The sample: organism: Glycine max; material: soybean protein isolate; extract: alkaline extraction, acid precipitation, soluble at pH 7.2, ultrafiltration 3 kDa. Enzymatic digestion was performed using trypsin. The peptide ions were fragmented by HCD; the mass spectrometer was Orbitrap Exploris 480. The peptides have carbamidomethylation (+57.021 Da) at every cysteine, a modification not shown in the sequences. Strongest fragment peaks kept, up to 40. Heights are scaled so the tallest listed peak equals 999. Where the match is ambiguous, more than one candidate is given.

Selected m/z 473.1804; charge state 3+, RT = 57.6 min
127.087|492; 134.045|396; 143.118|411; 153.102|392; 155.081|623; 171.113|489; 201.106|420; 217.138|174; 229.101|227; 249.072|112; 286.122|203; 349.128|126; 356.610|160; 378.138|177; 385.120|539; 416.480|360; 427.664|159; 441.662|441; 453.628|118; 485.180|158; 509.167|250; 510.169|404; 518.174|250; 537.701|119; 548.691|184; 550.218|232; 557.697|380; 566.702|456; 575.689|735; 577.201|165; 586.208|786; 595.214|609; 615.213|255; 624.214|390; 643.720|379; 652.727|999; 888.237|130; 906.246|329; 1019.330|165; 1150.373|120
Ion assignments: {"y1": 134.045, "y2": 249.072, "y8": 906.246, "y9": 1019.330, "y10": 1150.373, "y11+++": 416.480, "b2": 171.113, "y8-H2O": 888.237, "b2-H2O": 153.102, "a2": 143.118}
Proposed peptide: LGPMIGCDLSSDD, carrying a calcium ion in place of two protons (+37.947 Da) at an undetermined site
Confidence in the match: 90%
Observed mass: 1416.519 Da